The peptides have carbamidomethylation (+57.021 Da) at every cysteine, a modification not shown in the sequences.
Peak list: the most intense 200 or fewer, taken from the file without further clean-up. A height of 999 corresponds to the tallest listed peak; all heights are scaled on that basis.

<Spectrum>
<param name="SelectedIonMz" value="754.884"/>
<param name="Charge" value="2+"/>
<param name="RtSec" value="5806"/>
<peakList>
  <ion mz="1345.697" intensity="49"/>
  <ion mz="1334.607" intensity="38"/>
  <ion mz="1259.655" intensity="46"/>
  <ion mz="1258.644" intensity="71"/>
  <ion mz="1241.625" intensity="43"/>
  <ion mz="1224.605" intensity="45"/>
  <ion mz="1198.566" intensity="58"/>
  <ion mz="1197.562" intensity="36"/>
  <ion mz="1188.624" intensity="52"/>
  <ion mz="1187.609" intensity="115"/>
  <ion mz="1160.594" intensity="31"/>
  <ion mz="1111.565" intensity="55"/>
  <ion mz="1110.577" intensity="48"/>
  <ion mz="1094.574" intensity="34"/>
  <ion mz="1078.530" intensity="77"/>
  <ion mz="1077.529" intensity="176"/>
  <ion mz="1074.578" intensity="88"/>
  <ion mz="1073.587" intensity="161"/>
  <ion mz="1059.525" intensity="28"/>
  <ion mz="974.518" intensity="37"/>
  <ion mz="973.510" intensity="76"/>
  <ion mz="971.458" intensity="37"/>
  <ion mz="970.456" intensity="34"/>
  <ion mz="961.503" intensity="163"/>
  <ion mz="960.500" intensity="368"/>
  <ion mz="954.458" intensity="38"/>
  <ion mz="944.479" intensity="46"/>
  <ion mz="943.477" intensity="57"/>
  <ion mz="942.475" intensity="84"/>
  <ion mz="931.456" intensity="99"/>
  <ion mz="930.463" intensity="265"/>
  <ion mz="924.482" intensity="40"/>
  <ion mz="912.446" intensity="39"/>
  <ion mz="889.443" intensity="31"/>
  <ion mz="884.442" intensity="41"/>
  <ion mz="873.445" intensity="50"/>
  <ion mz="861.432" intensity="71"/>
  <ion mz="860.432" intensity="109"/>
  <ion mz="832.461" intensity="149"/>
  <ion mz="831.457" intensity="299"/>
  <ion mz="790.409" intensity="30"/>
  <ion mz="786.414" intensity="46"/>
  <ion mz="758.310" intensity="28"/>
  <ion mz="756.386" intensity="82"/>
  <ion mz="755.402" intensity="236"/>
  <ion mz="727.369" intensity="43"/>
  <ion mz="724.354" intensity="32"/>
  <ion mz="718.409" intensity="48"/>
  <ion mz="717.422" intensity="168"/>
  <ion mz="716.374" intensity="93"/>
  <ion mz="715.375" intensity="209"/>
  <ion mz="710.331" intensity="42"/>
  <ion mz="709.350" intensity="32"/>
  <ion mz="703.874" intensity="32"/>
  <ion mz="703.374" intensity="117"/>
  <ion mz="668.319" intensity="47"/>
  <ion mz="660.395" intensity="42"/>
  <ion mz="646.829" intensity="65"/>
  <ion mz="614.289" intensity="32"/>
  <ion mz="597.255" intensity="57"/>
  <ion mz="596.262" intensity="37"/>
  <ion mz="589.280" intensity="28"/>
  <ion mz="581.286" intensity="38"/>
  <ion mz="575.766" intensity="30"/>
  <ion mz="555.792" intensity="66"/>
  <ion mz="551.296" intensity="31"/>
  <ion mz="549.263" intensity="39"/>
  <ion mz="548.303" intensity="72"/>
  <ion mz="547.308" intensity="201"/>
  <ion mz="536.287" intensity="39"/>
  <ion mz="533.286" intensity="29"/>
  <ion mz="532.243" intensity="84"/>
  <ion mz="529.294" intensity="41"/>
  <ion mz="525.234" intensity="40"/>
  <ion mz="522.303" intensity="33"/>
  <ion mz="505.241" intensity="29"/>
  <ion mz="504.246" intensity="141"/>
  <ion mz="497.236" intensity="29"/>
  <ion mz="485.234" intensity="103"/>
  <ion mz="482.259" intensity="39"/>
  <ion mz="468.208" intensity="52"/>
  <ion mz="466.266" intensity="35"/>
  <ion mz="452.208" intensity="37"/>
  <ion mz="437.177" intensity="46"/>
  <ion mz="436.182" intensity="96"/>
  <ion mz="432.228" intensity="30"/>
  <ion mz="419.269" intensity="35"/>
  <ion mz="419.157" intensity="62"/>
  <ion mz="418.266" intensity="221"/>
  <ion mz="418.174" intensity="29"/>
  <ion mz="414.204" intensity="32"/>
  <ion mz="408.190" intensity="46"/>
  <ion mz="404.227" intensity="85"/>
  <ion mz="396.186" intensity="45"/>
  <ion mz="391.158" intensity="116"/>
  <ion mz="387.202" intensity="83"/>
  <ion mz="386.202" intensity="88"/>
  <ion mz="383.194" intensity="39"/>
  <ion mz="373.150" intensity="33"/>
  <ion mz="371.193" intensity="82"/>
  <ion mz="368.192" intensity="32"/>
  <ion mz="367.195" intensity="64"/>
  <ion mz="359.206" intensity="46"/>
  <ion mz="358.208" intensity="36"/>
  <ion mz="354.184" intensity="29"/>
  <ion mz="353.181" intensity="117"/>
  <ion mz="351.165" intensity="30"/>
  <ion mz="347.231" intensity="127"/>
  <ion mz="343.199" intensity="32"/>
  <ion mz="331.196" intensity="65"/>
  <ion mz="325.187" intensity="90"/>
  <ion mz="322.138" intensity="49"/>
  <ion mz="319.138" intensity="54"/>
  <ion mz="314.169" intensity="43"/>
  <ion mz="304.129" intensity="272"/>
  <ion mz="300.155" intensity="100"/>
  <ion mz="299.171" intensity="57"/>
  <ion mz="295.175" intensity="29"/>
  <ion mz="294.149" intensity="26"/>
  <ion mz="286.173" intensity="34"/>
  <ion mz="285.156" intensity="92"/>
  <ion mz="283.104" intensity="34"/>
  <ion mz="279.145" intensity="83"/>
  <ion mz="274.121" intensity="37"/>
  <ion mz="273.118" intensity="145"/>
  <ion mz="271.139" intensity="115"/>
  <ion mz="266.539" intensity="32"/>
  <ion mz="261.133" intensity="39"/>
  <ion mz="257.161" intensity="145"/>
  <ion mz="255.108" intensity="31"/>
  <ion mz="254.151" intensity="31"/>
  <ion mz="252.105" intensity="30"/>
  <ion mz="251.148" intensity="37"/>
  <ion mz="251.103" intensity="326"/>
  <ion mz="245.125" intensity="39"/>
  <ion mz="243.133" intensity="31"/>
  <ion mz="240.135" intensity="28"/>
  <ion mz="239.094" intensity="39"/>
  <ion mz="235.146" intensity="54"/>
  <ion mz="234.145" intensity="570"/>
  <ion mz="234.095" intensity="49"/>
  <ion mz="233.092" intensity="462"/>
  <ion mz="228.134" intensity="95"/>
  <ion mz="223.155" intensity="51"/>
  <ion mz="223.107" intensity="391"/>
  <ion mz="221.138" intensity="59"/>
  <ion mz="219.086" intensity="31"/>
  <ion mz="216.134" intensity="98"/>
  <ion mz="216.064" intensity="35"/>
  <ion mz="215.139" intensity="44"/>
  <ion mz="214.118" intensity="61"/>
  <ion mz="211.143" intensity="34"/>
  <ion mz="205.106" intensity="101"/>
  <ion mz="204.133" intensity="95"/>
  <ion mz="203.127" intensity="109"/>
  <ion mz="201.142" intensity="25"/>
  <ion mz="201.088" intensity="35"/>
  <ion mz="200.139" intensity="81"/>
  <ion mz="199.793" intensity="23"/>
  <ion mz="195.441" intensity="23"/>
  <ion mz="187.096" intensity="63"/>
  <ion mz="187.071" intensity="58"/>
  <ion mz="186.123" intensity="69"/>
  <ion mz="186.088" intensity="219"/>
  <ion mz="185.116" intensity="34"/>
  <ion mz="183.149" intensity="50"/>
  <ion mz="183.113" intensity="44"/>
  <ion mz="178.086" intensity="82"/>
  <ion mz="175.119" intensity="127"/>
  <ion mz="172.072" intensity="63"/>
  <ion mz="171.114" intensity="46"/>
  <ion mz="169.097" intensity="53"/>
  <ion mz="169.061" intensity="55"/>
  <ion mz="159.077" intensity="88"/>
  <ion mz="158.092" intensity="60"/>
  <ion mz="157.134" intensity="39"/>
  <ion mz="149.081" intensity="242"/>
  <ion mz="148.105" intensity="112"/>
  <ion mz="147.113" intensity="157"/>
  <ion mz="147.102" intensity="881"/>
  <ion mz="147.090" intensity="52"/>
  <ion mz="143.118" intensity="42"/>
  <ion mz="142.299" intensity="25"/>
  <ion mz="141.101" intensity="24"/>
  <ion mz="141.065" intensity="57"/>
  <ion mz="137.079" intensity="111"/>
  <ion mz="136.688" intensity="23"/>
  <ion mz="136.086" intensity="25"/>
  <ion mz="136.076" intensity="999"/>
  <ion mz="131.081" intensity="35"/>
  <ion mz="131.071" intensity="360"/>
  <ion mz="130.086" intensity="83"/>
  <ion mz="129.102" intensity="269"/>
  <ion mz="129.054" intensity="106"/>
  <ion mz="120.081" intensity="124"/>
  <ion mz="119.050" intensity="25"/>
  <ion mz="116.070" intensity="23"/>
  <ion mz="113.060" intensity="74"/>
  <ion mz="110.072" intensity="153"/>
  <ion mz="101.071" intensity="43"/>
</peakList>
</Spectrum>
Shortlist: {"YSANLENGIEAISK": 0.99}
Modifications: none; Monoisotopic mass: 1507.7518 Da; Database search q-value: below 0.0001; Protein match: AAA+ ATPase domain-containing protein (CHLRE_14g627576v5, A0A2K3CYE9); Location: 867-880; Observed mass: 1507.753 Da; Residues the ladder does not order: none
Peak identities: y1-H2O (129.102) | y1-NH3 (130.086) | internal SA-CO (131.081) | immonium Y (136.076) | immonium Y M+1 (137.079) | internal SA-H2O (141.065) | internal GI-CO (143.118) | y1 (147.113) | internal AN-CO (158.092) | internal SA (159.077) | internal GI (171.114) | internal NG (172.072) | internal AN (186.088) | internal NL-CO (200.139) | internal EA (201.088) | internal NL-CO M+1 (201.142) | internal LE-CO (215.139) | y2-H2O (216.134) | a2 (223.107) | internal NL (228.134) | b2-H2O (233.092) | b2-H2O M+1 (234.095) | y2 (234.145) | y2 M+1 (235.146) | internal LE (243.133) | b2 (251.103) | b2 M+1 (252.105) | internal SAN-H2O (255.108) | internal SAN (273.118) | internal SAN M+1 (274.121) | internal NGI (285.156) | a3 (294.149) | internal ANL (299.171) | internal GIE (300.155) | b3-H2O (304.129) | internal IEA (314.169) | b3 (322.138) | y3 (347.231) | y7(2+) (359.206) | internal GIEA (371.193) | internal SANL (386.202) | a4 (408.190) | b4-H2O (418.174) | y4 (418.266) | b4-NH3 (419.157) | y4 M+1 (419.269) | b4 (436.182) | y5-H2O (529.294) | b5-NH3 (532.243) | y5 (547.308) | b5 (549.263) | y6 (660.395) | y7 (717.422) | y8 (831.457) | y8 M+1 (832.461) | y9 (960.500) | y9 M+1 (961.503) | y10 (1073.587) | y12-NH3 (1241.625) | y13 (1345.697)

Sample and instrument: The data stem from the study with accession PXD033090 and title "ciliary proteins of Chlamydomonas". The specimen is from Chlamydomonas reinhardtii. Conditions of this sample: strain: 21gr (CC-1690, mt+); genotype: wild type; material: cilia. Peptides were generated by digestion with trypsin. Instrument and fragmentation method: Q Exactive HF, HCD.